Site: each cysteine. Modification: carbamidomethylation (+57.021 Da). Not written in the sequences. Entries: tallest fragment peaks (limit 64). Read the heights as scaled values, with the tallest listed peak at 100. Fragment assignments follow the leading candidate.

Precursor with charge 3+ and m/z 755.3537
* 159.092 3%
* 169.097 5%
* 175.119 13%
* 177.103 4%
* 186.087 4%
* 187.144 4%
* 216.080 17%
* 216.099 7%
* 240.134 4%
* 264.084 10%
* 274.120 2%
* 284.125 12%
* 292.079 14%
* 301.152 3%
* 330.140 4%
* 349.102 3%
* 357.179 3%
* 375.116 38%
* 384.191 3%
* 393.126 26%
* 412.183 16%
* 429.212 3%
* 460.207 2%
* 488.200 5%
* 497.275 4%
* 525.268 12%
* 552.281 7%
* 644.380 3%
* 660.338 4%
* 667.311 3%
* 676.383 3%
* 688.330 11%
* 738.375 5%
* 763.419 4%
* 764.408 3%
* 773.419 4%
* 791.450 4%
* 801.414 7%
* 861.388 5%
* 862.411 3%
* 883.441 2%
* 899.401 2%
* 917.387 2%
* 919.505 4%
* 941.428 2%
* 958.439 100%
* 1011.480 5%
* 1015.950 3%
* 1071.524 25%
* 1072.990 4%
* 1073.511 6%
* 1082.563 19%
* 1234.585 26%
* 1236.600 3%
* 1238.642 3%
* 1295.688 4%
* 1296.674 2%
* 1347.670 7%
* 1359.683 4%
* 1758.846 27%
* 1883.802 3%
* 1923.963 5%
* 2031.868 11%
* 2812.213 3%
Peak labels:
int. PA	169.097
y1	175.119
a2	264.084
int. PAD	284.125
b2	292.079
int. DQL	357.179
b3-H2O	375.116
b3	393.126
int. PADQ	412.183
b4-H2O	488.200
int. PADQL	525.268
y4	552.281
y5	667.311
int. PADQLY	688.330
y12 2+	738.375
y7	861.388
b8	917.387
y8	958.439
y9	1071.524
y10	1234.585
y11	1347.670
y15	1758.846
Proposed sequence: CMTIPADQLYLPGHDYVDR (confidence 99%)
Modifications: only the fixed ones
Formula: C99H150N26O31S2
Calculated monoisotopic mass: 2263.0402 Da
Share of listed intensity explained: 67%
Precursor neutral mass: 2263.039 Da
Stretches of unproven order: C1-M2, P5-D7, G13-H14, Y16-D18

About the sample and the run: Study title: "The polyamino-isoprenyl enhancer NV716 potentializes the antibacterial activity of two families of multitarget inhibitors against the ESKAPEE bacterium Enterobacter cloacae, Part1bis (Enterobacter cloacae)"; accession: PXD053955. Source organism: Enterobacter cloacae. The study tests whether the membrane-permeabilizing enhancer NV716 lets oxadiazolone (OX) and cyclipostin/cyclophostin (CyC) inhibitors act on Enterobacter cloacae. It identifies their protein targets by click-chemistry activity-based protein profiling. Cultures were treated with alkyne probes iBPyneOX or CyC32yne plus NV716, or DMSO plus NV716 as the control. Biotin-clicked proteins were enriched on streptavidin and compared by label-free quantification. Sample details: strain: ATCC 23355; material: cell lysate; extract: streptavidin enrichment of click-labelled proteins. The proteins were cleaved with trypsin. MS/MS acquired on Q Exactive Plus. The peak lists were processed by MaxQuant, which moves fragments of known charge to their 1+ m/z.